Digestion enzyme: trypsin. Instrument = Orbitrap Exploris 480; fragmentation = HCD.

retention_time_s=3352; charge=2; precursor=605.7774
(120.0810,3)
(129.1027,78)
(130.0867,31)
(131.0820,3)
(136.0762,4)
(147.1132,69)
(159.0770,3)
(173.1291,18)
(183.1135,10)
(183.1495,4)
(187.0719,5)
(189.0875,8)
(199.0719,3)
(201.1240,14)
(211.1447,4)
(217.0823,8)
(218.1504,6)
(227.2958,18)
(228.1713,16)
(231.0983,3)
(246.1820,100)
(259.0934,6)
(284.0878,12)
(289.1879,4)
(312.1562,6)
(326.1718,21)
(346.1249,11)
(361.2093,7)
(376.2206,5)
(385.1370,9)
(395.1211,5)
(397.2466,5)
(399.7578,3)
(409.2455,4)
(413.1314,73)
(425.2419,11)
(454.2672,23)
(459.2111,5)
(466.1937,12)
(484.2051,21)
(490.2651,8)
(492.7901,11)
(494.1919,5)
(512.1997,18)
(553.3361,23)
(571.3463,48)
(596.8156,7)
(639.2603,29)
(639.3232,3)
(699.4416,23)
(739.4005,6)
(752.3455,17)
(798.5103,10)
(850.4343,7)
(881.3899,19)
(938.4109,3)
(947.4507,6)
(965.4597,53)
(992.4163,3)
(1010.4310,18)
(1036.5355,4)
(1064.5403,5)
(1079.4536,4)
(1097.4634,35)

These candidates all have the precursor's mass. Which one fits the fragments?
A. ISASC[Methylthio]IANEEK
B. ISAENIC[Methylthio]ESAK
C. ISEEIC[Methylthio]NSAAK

C fits best. Matched b and y ions: 4 for A, 5 for B and 12 for C.

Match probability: 99%
Identified fragments: 147.11 -> y1, 218.15 -> y2, 289.19 -> y3, 376.22 -> y4, 490.27 -> y5, 639.26 -> y6, 752.35 -> y7, 881.39 -> y8, 1010.43 -> y9, 1097.46 -> y10, 201.12 -> b2, 459.21 -> b4, 129.10 -> y1-H2O, 130.09 -> y1-NH3, 992.42 -> y9-H2O, 1079.45 -> y10-H2O, 183.11 -> b2-H2O, 312.16 -> b3-H2O, 173.13 -> a2, 346.12 -> internal SEE